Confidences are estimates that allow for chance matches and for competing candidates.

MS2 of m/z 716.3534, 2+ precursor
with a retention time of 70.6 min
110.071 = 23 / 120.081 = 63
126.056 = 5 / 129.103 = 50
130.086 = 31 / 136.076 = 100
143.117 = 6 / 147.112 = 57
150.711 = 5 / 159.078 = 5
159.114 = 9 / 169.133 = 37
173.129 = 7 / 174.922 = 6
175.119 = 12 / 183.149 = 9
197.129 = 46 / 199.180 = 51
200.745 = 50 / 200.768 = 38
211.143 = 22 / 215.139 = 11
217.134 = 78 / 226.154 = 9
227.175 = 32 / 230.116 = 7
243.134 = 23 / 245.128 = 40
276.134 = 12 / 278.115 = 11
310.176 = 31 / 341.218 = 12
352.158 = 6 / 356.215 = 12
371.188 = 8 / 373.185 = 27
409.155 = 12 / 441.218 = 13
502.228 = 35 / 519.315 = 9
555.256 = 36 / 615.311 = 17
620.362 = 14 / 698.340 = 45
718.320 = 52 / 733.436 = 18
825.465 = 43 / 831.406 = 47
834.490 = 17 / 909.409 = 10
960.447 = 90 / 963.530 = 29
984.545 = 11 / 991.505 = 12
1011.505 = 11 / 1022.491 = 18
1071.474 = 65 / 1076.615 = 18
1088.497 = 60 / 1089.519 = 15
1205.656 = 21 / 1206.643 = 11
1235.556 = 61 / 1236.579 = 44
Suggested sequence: VPFQELYNMYK
Assignment confidence: very high, 99%
Modifications: none
Elemental formula: C68H98N14O18S
Calculated mass: 1430.6904 Da
Intensity explained: 62%
Backbone bonds with an ion: 9 of 10
Order not fixed by the main ion series: V1-P2
Peaks accounted for:
| m/z | ion |
|---|---|
| 120.08 | imm. F |
| 129.10 | y1-H2O |
| 130.09 | y1-NH3 |
| 136.08 | imm. Y |
| 147.11 | y1 |
| 169.13 | a2 |
| 197.13 | b2 |
| 215.14 | EL-CO internal |
| 217.13 | PF-CO internal |
| 243.13 | EL internal |
| 245.13 | PF internal |
| 276.13 | FQ internal |
| 278.12 | YN internal |
| 310.18 | y2 |
| 373.19 | PFQ internal |
| 409.16 | YNM internal |
| 441.22 | y3 |
| 502.23 | PFQE internal |
| 555.26 | y4 |
| 615.31 | PFQEL internal |
| 718.32 | y5 |
| 831.41 | y6 |
| 960.45 | y7 |
| 1071.47 | y8-NH3 |
| 1088.50 | y8 |
| 1235.56 | y9 |

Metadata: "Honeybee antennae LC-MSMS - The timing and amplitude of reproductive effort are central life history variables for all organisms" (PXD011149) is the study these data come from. Origin (species): Apis mellifera. Nurse bee antennae homogenized in liquid nitrogen, urea/thiourea/CHAPS lysis, trypsin digestion, high pH reversed-phase fractionation into 7 fractions; nano-LC-MS/MS on Q Exactive HF with EASY-nLC 1200; label-free quantification in PEAKS. Protein cleavage by trypsin.